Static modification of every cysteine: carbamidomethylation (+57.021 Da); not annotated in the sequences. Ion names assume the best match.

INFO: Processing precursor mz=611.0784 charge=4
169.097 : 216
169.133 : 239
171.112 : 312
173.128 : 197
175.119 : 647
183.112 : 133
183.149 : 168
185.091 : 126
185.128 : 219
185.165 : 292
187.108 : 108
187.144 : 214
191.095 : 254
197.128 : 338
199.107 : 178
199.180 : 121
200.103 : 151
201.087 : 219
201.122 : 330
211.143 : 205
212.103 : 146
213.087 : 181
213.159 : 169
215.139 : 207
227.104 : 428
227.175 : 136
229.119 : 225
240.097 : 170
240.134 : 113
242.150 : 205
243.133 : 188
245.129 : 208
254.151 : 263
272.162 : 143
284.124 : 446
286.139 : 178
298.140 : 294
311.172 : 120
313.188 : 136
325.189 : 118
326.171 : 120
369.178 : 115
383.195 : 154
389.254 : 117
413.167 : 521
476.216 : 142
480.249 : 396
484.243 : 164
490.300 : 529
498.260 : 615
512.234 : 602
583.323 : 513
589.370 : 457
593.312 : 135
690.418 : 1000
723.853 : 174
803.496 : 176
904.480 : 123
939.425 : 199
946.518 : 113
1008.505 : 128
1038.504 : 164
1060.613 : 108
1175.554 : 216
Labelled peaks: 690.418 y6+, 175.119 y1+, 490.300 y4+, 589.370 y5+, 803.496 y7+, 389.254 y3+, 1060.613 y9+
Hits:
  AATYEVASYIQAIEQLTVTTLR, probable
Formula: C109H177N27O36
Monoisotopic mass: 2440.2850 Da
Bond coverage: 7 of 21
Organism: Streptomyces rimosus

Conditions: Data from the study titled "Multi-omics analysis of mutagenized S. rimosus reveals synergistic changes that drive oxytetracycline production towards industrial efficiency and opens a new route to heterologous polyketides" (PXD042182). Sampled organism(s): Streptomyces rimosus subsp. rimosus. Recorded for this sample: material: cells. The digesting enzyme was trypsin. The experiment used Q Exactive HF as its mass spectrometer. Fragments with a clear isotope pattern were recalculated as singly charged ions.